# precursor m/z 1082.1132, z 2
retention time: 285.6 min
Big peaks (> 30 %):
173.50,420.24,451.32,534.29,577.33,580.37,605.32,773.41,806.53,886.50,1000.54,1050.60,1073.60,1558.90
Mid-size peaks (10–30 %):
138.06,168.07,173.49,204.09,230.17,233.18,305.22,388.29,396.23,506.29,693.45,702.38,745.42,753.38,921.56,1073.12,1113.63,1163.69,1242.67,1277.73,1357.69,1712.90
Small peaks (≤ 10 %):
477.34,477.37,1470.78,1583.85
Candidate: (+304.21)-DNAPALNIEDLIEK(+304.21) [0.99]
Modifications: a TMTpro tag on the N-terminus and a TMTpro tag on K14
Elemental formula: C83[13C]14H161N19[15N]4O31
Calculated mass: 2162.2080 Da
Matched intensity: 80%
Cleavages seen: 13 of 13
Source protein: Protein CIP2A (Cip2a, Q8BWY9)
Position in protein: 592-605
Organism: Mus musculus
Fragment matches: 605.32 is b3, 451.32 is y1, 580.37 is y2, 534.29 is b2, 420.24 is b1, 773.41 is b5, 577.33 is a3, 1000.54 is b7, 886.50 is b6, 1050.60 is y6, 1073.60 is precursor-NH3++, 806.53 is y4, 1558.90 is y11, 693.45 is y3, 305.22 is tag ion, 1357.69 is b10, 921.56 is y5, 1277.73 is y8, 1163.69 is y7, 396.23 is internal PALN, 745.42 is a5, 1113.63 is b8, 1242.67 is b9, 506.29 is a2, 702.38 is b4, 1073.12 is precursor-H2O++, 1712.90 is b13, 1470.78 is b11, 1583.85 is b12

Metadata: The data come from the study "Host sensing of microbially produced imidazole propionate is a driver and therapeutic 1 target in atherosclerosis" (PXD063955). Species of origin: Mus musculus. The proteins underwent trypsin digestion. Tandem mass spectra were obtained on Orbitrap Fusion by means of HCD fragmentation.